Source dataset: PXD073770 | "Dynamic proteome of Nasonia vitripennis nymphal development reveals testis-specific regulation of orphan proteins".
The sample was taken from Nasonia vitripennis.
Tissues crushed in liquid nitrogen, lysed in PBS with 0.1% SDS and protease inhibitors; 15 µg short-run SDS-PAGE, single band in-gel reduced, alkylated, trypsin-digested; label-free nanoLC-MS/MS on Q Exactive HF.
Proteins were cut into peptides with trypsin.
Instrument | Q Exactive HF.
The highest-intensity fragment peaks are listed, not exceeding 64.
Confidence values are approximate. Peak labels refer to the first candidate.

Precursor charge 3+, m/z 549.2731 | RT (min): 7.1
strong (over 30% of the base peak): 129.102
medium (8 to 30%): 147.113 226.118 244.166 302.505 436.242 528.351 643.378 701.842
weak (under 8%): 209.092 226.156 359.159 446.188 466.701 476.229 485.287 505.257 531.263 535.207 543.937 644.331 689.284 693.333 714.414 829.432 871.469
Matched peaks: {"y1": 147.113, "y2": 244.166, "y5": 528.351, "y6": 643.378, "y7": 714.414, "y13^2+": 644.331, "y14^2+": 701.842, "b3": 359.159, "b4": 446.188, "b9^2+": 466.701, "y1-18": 129.102, "y2-18": 226.156, "y14-17^2+": 693.333, "b2-18": 226.118}
Assignment: DKDSKDGADADGVKPK
Match confidence: near certain
PTMs: none
Calculated mass: 1644.7955 Da
Precursor error: +1.2 ppm
Bond coverage: 8 of 15
Measured neutral mass: 1644.797 Da